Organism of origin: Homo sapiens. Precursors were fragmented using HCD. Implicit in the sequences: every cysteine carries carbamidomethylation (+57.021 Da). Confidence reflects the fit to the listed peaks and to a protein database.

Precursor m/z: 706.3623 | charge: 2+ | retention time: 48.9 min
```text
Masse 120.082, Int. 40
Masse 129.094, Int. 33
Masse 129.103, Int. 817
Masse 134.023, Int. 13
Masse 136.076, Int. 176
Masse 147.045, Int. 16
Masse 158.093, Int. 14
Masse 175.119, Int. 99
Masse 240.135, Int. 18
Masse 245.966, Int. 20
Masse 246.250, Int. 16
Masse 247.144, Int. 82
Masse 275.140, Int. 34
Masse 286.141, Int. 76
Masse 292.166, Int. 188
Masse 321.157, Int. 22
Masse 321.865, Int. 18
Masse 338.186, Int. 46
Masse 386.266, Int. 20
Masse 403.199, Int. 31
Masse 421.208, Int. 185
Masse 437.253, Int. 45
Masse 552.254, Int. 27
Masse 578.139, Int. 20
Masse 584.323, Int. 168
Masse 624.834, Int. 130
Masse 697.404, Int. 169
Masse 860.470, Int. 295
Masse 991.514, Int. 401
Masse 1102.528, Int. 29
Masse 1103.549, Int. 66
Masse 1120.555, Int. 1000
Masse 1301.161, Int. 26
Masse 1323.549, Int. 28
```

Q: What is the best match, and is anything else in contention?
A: YKEMYLFVYR
Assignment confidence: 0.99

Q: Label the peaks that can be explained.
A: 120.08: imm. F, 136.08: imm. Y, 158.09: y1-NH3, 175.12: y1, 247.14: int(FV), 275.14: b2-NH3, 292.17: b2, 321.16: y2-NH3, 338.19: y2, 403.20: b3-H2O, 421.21: b3, 437.25: y3, 552.25: b4, 584.32: y4, 624.83: y9 2+, 697.40: y5, 860.47: y6, 991.51: y7, 1102.53: y8-H2O, 1120.56: y8

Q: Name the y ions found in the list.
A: y1, y2, y3, y4, y5, y6, y7, y8 and y9.

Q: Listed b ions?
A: b2, b3 and b4.